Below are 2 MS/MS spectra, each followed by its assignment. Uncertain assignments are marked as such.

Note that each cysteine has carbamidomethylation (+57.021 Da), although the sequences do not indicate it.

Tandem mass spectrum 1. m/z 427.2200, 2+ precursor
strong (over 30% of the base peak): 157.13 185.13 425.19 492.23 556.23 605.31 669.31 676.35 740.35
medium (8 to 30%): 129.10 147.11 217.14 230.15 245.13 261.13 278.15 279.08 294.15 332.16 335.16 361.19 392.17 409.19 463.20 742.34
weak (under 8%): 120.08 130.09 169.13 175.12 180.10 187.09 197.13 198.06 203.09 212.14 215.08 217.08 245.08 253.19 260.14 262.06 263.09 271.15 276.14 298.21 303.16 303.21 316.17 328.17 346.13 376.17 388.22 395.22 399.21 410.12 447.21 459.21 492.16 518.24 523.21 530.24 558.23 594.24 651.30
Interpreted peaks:
129.10 y_1-H2O
130.09 y_1-NH3
147.11 y_1
157.13 a_2
185.13 b_2
260.14 y_2-H2O
261.13 y_2-NH3
263.09 int. MM
278.15 y_2
279.08 int. M[Oxidation]M
298.21 b_3
303.16 y_5-CH4SO 2+
332.16 int. AIM[Oxidation]
335.16 y_5 2+
392.17 y_3-NH3
395.22 prec-CH4SO 2+
409.19 y_3
410.12 int. M[Oxidation]MM
463.20 int. AIM[Oxidation]M
492.23 y_4-CH4SO
523.21 int. IM[Oxidation]MM
556.23 y_4
605.31 y_5-CH4SO
669.31 y_5
676.35 y_6-CH4SO
740.35 y_6
Likeliest peptide: LAIM[Oxidation]MMK (confidence 0.65) / LAIMM[Oxidation]MK (confidence 0.25) / LAIMMM[Oxidation]K (confidence 0.05)
Neutral mass: 852.425 Da

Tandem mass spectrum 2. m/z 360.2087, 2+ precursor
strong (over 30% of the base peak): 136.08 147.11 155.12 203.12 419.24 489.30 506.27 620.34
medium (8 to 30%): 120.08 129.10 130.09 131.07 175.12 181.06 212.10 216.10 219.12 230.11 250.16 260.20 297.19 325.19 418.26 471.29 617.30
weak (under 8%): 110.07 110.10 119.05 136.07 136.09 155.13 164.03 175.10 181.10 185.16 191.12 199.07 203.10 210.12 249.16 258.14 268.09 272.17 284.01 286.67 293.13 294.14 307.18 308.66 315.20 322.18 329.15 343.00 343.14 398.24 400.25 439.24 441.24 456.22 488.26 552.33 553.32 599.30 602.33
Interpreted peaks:
129.10 y_1-H2O
130.09 y_1-NH3
147.11 y_1
203.12 a_2
212.10 int. AGT-H2O
230.11 int. AGT
260.20 y_2
400.25 y_4-H2O
418.26 y_4
471.29 y_5-H2O
489.30 y_5
602.33 y_6-H2O
620.34 y_6
Likeliest peptide: VMAGTLK (confidence 0.99)
Precursor error: -2.6 ppm | Neutral mass: 718.403 Da

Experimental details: Organism of origin: Homo sapiens. The peptides result from digestion with trypsin. Fragmentation type: HCD.